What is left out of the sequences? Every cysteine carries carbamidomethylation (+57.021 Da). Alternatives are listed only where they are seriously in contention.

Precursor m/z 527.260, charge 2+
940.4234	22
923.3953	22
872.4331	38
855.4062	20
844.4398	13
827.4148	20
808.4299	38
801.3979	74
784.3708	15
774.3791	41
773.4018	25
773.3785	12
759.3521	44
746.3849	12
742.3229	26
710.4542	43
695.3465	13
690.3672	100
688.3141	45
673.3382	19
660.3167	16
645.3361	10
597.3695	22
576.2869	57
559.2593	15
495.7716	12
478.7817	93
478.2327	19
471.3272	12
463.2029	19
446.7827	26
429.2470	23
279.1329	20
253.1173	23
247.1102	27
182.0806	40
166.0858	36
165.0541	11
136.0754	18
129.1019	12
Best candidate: LPNHNPQAY - 99%
Elemental formula: C47H68N14O14
Theoretical neutral mass: 1052.5039 Da
Backbone bonds with an ion: 5 of 8
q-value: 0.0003
From protein: ATP-binding cassette sub-family C member 10 (ABCC10, Q5T3U5)
Residues: 577-585
Neutral mass: 1052.505 Da
Order not shown by the fragments: P2-N5
Fragment ions: 136.0754 (immonium Y) | 182.0806 (y1) | 253.1173 (y2) | 463.2029 (int PNHN) | 478.2327 (y4) | 559.2593 (b5-NH3) | 576.2869 (b5) | 673.3382 (b6) | 688.3141 (int PNHNPQ) | 773.4018 (a7) | 784.3708 (b7-NH3) | 801.3979 (b7) | 844.4398 (a8) | 855.4062 (b8-NH3) | 872.4331 (b8) | 923.3953 (y8-NH3) | 940.4234 (y8)

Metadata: Conditions of this sample: organism: Homo sapiens infected with Mycobacterium bovis BCG; strain: THP-1; material: macrophage-like cells (PMA-differentiated); treatment: infection with BCG-GFP; extract: HLA class I-bound peptides (W6/32 immunoprecipitation); fraction: pooled odd HPLC fractions. Prep note: protease digestion skipped. The spectra were recorded on Orbitrap Fusion Lumos.